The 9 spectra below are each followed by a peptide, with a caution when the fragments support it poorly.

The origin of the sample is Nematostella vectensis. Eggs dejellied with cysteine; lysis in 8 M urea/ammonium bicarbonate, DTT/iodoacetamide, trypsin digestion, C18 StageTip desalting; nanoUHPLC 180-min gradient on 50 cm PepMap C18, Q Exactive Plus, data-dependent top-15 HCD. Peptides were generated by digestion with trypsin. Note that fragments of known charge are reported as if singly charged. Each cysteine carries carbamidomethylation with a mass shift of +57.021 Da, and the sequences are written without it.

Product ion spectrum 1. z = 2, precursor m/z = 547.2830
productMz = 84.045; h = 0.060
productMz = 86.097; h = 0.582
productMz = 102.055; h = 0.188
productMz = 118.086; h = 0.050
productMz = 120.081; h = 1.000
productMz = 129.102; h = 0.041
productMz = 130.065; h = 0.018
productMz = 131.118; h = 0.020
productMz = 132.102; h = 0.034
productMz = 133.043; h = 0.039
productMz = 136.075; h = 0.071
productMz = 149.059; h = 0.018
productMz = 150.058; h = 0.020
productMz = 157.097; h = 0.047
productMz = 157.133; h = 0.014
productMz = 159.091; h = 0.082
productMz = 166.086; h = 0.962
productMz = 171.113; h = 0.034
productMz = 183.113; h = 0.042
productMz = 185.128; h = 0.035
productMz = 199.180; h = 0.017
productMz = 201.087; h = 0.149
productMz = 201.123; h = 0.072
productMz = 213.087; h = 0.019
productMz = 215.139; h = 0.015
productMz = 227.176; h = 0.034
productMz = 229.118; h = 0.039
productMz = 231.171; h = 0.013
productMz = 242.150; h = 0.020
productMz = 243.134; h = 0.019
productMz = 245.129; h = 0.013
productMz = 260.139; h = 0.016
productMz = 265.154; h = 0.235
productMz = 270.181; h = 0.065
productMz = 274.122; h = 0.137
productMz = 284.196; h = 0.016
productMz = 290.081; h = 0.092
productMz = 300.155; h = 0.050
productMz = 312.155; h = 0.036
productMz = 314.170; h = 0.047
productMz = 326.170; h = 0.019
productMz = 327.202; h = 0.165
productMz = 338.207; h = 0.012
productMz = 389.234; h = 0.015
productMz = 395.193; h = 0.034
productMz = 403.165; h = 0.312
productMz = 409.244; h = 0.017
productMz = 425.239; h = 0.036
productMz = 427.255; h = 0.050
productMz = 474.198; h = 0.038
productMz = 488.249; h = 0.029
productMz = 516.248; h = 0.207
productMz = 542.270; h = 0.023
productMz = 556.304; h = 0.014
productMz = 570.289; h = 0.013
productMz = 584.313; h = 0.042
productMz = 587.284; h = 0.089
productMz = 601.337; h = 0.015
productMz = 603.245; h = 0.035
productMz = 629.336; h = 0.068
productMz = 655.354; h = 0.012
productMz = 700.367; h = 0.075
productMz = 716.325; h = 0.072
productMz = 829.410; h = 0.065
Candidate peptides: unidentified
Measured neutral mass: 1092.551 Da

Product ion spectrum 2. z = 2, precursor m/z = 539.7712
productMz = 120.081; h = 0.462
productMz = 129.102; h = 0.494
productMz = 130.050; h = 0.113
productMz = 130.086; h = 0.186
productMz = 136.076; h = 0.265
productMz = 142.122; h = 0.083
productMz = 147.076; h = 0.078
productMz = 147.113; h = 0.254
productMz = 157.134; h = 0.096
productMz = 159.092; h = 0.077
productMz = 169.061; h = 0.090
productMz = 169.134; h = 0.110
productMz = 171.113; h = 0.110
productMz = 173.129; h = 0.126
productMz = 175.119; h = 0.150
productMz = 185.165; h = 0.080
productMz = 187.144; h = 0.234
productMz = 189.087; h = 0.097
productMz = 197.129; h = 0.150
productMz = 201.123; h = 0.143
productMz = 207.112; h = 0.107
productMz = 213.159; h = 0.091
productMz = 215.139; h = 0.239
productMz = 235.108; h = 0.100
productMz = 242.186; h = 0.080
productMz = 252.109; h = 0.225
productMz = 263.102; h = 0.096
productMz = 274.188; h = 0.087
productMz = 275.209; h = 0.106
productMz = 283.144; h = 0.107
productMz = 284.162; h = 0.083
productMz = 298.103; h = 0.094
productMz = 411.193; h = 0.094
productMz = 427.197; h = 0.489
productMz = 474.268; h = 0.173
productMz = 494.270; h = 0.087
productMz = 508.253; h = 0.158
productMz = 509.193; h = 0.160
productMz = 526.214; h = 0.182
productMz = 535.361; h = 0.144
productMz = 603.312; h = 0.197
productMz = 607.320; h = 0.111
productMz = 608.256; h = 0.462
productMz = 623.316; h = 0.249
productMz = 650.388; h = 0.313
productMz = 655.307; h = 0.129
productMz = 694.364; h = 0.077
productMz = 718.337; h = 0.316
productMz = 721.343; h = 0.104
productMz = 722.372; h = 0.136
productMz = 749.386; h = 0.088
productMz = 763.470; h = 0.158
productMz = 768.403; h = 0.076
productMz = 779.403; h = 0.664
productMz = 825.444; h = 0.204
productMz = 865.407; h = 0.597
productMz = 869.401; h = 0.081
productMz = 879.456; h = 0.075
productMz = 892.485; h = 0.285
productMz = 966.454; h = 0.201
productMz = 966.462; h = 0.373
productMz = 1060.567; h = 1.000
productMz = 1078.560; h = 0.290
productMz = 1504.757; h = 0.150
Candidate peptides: no confident match
Measured neutral mass: 1077.528 Da

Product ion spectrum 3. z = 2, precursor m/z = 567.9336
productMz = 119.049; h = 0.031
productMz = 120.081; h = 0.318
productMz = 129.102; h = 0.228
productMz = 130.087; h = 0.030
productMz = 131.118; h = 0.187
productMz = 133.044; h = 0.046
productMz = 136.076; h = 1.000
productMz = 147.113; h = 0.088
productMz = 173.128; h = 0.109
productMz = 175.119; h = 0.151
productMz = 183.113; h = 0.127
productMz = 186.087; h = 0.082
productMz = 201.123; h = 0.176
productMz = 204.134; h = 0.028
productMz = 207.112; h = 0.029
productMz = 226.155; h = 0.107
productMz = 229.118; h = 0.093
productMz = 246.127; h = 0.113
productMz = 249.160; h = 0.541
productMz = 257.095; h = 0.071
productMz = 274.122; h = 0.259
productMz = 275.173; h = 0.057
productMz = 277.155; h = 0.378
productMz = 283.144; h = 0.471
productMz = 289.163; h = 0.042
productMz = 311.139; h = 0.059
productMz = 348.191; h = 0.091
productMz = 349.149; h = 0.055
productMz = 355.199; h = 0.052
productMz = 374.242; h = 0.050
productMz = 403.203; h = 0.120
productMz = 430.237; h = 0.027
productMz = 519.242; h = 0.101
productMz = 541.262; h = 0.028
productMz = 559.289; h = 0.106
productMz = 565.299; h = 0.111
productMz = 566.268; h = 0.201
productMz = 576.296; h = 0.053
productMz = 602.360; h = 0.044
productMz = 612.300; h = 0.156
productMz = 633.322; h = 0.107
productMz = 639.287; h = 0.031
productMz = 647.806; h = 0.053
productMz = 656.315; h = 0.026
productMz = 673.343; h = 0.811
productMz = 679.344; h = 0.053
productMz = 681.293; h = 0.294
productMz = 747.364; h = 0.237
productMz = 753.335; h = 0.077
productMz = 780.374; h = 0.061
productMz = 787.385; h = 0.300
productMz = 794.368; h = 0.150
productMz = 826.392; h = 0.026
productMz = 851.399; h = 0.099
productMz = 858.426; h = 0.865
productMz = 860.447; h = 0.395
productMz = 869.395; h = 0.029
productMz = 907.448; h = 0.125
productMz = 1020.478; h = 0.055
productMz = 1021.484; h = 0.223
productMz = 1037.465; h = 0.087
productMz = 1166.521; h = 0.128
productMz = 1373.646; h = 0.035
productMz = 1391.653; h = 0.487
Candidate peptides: unidentified
Measured neutral mass: 1133.853 Da

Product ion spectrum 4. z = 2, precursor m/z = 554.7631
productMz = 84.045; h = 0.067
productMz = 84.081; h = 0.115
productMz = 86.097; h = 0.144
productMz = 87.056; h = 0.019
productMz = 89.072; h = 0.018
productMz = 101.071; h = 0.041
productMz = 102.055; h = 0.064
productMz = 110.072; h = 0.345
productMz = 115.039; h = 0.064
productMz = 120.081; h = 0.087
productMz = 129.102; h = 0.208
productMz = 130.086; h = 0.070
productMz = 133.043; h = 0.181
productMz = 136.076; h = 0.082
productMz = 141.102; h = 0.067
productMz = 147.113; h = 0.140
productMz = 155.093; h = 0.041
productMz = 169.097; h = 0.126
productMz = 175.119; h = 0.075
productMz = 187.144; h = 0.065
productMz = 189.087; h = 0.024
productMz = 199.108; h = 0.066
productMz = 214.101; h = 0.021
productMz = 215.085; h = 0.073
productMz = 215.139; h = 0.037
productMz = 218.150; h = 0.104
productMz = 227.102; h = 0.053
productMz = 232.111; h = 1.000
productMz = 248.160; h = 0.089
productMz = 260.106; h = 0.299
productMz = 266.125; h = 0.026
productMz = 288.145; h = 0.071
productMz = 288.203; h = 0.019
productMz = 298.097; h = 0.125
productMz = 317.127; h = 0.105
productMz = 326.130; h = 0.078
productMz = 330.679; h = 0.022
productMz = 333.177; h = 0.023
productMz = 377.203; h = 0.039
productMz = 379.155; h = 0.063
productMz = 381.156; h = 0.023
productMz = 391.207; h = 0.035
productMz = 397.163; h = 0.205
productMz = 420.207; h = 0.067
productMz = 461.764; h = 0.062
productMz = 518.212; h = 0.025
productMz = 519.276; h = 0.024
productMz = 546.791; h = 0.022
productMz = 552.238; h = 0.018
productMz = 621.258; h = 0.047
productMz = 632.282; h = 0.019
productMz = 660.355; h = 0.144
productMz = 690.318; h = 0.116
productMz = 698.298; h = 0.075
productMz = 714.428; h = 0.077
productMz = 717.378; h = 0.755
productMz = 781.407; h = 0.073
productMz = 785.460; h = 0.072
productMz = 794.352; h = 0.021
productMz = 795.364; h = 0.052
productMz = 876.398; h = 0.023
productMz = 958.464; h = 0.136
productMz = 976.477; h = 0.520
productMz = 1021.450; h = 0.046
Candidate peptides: no peptide assigned
Measured neutral mass: 1107.512 Da

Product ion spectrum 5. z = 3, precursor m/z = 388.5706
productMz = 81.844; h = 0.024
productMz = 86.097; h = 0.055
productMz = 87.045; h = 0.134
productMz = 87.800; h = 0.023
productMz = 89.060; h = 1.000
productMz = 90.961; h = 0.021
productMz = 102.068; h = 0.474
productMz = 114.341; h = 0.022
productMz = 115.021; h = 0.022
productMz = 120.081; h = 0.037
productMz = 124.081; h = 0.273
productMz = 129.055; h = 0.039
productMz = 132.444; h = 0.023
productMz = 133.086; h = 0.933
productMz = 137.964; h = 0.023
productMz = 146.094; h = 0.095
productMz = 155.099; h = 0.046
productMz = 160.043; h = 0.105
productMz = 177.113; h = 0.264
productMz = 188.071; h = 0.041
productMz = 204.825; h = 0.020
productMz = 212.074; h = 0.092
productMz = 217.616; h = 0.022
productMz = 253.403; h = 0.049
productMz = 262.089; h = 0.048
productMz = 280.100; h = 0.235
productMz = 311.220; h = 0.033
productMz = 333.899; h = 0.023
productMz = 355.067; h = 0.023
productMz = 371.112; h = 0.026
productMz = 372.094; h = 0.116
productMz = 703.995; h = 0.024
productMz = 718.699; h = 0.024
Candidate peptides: unassigned
Measured neutral mass: 1162.690 Da

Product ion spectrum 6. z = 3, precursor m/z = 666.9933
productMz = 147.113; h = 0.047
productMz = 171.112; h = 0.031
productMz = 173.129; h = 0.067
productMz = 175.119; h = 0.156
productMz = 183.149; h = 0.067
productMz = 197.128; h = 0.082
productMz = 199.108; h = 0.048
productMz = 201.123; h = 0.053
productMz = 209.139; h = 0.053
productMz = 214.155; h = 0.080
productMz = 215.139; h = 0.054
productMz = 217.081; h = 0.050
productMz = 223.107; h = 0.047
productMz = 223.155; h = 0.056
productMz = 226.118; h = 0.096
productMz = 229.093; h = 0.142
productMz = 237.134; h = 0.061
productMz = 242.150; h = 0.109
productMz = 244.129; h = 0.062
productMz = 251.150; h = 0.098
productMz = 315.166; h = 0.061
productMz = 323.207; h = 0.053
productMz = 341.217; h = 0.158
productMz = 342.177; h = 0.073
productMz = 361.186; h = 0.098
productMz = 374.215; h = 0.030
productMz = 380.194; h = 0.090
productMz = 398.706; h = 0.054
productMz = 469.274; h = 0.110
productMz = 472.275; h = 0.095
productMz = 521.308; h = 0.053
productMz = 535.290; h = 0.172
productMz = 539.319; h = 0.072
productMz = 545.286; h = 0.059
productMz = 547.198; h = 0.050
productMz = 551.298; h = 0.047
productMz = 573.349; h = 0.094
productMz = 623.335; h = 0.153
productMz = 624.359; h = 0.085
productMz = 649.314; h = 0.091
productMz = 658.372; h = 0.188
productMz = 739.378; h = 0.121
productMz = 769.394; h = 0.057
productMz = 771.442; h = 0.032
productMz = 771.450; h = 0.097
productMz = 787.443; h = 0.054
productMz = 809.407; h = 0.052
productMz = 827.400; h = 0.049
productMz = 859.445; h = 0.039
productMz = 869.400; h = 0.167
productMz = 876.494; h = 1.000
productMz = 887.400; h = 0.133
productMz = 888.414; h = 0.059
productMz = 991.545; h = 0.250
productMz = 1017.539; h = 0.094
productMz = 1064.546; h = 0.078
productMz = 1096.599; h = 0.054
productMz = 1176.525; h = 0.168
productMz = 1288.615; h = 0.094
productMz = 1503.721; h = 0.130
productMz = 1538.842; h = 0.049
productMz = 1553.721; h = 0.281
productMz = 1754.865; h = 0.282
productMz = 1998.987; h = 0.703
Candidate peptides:
* QVLRDM(ox)EADGVEKFMSK - 0.35
* something unlisted - 0.65
Measured neutral mass: 1997.958 Da
Fragment annotation:
productMz = 147.113; h = 0.047; assignment = y1
productMz = 171.112; h = 0.031; assignment = unknown
productMz = 173.129; h = 0.067; assignment = unknown
productMz = 175.119; h = 0.156; assignment = unknown
productMz = 183.149; h = 0.067; assignment = unknown
productMz = 197.128; h = 0.082; assignment = unknown
productMz = 199.108; h = 0.048; assignment = unknown
productMz = 201.123; h = 0.053; assignment = unknown
productMz = 209.139; h = 0.053; assignment = unknown
productMz = 214.155; h = 0.080; assignment = unknown
productMz = 215.139; h = 0.054; assignment = unknown
productMz = 217.081; h = 0.050; assignment = unknown
productMz = 223.107; h = 0.047; assignment = unknown
productMz = 223.155; h = 0.056; assignment = unknown
productMz = 226.118; h = 0.096; assignment = unknown
productMz = 229.093; h = 0.142; assignment = unknown
productMz = 237.134; h = 0.061; assignment = unknown
productMz = 242.150; h = 0.109; assignment = unknown
productMz = 244.129; h = 0.062; assignment = unknown
productMz = 251.150; h = 0.098; assignment = unknown
productMz = 315.166; h = 0.061; assignment = unknown
productMz = 323.207; h = 0.053; assignment = b3-H2O
productMz = 341.217; h = 0.158; assignment = b3
productMz = 342.177; h = 0.073; assignment = unknown
productMz = 361.186; h = 0.098; assignment = unknown
productMz = 374.215; h = 0.030; assignment = unknown
productMz = 380.194; h = 0.090; assignment = b6^2
productMz = 398.706; h = 0.054; assignment = unknown
productMz = 469.274; h = 0.110; assignment = unknown
productMz = 472.275; h = 0.095; assignment = unknown
productMz = 521.308; h = 0.053; assignment = unknown
productMz = 535.290; h = 0.172; assignment = unknown
productMz = 539.319; h = 0.072; assignment = unknown
productMz = 545.286; h = 0.059; assignment = unknown
productMz = 547.198; h = 0.050; assignment = unknown
productMz = 551.298; h = 0.047; assignment = unknown
productMz = 573.349; h = 0.094; assignment = unknown
productMz = 623.335; h = 0.153; assignment = unknown
productMz = 624.359; h = 0.085; assignment = unknown
productMz = 649.314; h = 0.091; assignment = unknown
productMz = 658.372; h = 0.188; assignment = unknown
productMz = 739.378; h = 0.121; assignment = unknown
productMz = 769.394; h = 0.057; assignment = y6
productMz = 771.442; h = 0.032; assignment = unknown
productMz = 771.450; h = 0.097; assignment = unknown
productMz = 787.443; h = 0.054; assignment = unknown
productMz = 809.407; h = 0.052; assignment = unknown
productMz = 827.400; h = 0.049; assignment = unknown
productMz = 859.445; h = 0.039; assignment = unknown
productMz = 869.400; h = 0.167; assignment = unknown
productMz = 876.494; h = 1.000; assignment = unknown
productMz = 887.400; h = 0.133; assignment = unknown
productMz = 888.414; h = 0.059; assignment = b7
productMz = 991.545; h = 0.250; assignment = unknown
productMz = 1017.539; h = 0.094; assignment = unknown
productMz = 1064.546; h = 0.078; assignment = unknown
productMz = 1096.599; h = 0.054; assignment = unknown
productMz = 1176.525; h = 0.168; assignment = unknown
productMz = 1288.615; h = 0.094; assignment = unknown
productMz = 1503.721; h = 0.130; assignment = unknown
productMz = 1538.842; h = 0.049; assignment = unknown
productMz = 1553.721; h = 0.281; assignment = unknown
productMz = 1754.865; h = 0.282; assignment = unknown
productMz = 1998.987; h = 0.703; assignment = unknown

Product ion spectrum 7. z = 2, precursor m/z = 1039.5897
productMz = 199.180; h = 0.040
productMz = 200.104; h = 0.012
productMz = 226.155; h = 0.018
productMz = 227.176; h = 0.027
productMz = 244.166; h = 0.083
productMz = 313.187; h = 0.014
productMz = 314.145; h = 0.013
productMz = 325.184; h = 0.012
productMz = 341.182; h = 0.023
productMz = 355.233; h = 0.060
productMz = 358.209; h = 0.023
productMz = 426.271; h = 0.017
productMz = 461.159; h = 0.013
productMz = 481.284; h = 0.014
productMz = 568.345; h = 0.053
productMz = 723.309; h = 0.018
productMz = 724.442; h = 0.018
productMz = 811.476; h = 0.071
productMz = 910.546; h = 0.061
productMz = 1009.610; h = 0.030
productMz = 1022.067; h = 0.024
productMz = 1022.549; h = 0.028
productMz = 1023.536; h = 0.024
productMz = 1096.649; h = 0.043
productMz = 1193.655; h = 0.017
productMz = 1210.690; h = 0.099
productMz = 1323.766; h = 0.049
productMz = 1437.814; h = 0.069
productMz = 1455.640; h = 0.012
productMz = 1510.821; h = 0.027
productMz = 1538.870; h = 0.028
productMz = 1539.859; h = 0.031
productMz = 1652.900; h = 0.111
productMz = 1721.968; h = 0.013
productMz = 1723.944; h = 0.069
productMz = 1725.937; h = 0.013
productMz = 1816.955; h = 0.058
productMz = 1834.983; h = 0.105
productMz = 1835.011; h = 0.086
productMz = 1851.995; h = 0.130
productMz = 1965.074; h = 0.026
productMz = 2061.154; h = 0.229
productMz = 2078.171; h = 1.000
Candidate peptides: no confident match
Measured neutral mass: 2077.165 Da

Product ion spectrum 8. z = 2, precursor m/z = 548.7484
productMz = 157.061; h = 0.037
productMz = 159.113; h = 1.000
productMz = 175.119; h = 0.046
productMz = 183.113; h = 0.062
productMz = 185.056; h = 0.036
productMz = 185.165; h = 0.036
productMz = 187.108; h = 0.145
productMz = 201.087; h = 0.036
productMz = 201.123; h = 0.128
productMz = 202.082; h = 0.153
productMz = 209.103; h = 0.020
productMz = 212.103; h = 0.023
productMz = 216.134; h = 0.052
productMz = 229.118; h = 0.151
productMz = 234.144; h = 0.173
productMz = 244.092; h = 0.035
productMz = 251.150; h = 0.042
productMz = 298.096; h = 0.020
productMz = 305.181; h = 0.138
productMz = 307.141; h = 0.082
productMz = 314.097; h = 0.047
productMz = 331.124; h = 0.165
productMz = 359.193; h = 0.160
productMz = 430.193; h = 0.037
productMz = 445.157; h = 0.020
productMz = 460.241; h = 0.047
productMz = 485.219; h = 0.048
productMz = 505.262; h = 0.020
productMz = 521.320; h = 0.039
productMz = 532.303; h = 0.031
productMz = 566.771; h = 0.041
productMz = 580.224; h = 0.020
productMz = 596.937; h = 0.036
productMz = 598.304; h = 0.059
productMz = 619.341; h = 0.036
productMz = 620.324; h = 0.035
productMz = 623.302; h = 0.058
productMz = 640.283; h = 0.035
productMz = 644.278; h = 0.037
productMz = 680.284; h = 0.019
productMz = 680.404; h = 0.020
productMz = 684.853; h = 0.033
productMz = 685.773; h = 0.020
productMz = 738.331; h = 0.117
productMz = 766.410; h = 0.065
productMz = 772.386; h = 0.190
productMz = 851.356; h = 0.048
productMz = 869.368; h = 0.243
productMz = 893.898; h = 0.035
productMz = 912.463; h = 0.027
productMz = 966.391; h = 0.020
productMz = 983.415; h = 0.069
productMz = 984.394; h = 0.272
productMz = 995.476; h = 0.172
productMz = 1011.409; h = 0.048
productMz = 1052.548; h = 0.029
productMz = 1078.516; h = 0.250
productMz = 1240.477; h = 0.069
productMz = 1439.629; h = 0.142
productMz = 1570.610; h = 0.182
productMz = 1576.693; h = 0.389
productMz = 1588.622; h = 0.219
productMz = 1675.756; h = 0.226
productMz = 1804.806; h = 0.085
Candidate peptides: no reliable match
Measured neutral mass: 1095.482 Da

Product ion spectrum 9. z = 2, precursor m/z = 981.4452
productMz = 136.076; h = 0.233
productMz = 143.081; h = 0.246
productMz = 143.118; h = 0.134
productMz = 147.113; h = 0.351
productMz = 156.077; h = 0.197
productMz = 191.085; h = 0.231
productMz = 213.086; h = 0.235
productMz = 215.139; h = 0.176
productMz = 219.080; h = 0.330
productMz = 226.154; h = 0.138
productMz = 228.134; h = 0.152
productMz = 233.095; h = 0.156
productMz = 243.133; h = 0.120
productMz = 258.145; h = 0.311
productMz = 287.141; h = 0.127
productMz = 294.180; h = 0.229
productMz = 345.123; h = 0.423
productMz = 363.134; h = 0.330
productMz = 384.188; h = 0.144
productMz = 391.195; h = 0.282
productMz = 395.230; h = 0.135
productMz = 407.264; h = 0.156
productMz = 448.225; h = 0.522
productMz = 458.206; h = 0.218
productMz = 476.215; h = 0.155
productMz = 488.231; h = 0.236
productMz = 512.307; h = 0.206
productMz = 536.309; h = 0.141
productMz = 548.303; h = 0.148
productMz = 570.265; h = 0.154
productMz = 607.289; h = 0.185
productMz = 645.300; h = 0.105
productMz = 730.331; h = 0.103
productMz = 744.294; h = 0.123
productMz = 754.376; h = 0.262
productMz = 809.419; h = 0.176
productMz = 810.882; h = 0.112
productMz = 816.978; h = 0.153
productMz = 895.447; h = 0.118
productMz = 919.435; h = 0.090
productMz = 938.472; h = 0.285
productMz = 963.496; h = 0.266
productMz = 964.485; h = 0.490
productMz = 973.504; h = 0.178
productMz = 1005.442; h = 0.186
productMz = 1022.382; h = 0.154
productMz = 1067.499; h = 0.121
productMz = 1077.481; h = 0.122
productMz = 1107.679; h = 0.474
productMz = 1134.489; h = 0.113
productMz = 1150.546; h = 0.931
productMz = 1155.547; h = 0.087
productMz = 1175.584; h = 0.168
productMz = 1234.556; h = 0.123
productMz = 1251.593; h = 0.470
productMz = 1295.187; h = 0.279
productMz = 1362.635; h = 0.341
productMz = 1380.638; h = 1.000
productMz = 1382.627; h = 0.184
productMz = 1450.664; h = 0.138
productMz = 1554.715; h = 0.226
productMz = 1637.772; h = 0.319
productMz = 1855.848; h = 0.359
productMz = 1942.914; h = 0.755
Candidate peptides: not identified
Measured neutral mass: 1960.876 Da